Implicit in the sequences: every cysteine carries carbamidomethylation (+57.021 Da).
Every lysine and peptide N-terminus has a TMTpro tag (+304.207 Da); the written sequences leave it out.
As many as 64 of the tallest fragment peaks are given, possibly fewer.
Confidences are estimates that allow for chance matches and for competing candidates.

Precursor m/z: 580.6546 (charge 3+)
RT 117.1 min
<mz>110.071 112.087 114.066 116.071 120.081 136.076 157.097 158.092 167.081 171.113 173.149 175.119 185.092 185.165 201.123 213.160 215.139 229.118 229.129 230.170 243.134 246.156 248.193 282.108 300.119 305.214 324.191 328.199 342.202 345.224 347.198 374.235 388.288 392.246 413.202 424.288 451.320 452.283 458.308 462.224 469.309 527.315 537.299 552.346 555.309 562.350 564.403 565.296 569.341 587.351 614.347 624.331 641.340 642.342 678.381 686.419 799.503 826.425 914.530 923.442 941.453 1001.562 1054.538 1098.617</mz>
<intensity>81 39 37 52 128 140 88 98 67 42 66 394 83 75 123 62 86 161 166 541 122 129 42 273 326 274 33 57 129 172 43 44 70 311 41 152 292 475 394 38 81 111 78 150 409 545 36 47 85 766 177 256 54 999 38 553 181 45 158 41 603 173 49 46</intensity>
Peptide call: SYSPSDLVELVAR, probability 0.99
Molecular formula: C71[13C]7H127N17[15N]2O25
Error: -0.4 ppm
Backbone bonds with an ion: 12 of 12
Protein: Elongator complex protein 3 (ELP3, Q9H9T3)
Protein positions: 339-351
Species: Homo sapiens
Labelled peaks:
112.087 immonium R-NH3
136.076 immonium Y
157.097 internal SP-CO
158.092 y1-NH3
167.081 internal SP-H2O
171.113 internal VA
175.119 y1
185.092 internal SP
185.165 internal LV-CO
201.123 internal DL-CO
213.160 internal LV
215.139 internal EL-CO
229.118 internal DL
229.129 y2-NH3
243.134 internal EL
246.156 y2
282.108 internal PSD-H2O
300.119 internal PSD
305.214 cleaved tag
324.191 internal LVE-H2O
328.199 y3-NH3
342.202 internal LVE
345.224 y3
392.246 b1
413.202 internal PSDL
458.308 y4
527.315 a2
537.299 b2-H2O
555.309 b2
569.341 y5-H2O
587.351 y5
614.347 a3
624.331 b3-H2O
642.342 b3
686.419 y6
799.503 y7
826.425 b5
914.530 y8
923.442 b6-H2O
941.453 b6
1001.562 y9
1054.538 b7
1098.617 y10

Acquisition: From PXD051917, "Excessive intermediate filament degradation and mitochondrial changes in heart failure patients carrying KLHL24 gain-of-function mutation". Species: Homo sapiens. Protease: trypsin. How were the spectra acquired? On Orbitrap Exploris 480, using HCD.